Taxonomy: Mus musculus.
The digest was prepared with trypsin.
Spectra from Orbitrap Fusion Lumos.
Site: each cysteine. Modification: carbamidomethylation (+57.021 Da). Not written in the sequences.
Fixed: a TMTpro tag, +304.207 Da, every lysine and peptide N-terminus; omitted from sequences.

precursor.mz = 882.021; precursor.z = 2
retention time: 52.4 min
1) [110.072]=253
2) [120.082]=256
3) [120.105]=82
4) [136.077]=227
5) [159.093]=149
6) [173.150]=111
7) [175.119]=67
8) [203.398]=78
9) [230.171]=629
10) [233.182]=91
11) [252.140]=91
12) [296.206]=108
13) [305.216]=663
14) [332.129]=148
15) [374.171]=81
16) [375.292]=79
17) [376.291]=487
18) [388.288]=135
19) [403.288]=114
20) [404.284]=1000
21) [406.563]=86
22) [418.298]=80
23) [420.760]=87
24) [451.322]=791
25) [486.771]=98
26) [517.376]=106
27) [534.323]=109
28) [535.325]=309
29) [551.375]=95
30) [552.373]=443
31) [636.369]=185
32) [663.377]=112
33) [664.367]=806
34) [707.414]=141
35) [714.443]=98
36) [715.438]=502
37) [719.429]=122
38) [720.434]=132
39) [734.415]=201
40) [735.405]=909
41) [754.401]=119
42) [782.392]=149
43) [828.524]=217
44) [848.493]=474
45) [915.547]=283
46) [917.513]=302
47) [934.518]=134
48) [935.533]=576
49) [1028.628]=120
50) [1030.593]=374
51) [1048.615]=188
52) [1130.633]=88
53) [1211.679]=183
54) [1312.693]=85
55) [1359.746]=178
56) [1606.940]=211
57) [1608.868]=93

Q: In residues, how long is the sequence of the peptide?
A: 10 residues long.

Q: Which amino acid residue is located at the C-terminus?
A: K, that is, lysine.

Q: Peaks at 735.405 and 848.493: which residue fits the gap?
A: The peaks are 113.088 apart, matching leucine or isoleucine (L/I) with residue mass 113.084.

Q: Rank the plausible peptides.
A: VMEALSLYTK (very strong)

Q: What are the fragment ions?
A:
136.077  imm Y
305.216  cleaved tag
332.129  internal MEA
376.291  a1
404.284  b1
451.322  y1
535.325  b2
552.373  y2
636.369  a3
664.367  b3
707.414  a4
715.438  y3
735.405  b4
828.524  y4
848.493  b5
915.547  y5
917.513  b6-H2O
935.533  b6
1028.628  y6
1030.593  b7-H2O
1048.615  b7
1211.679  b8
1312.693  b9
1359.746  y9

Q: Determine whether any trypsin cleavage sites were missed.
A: No.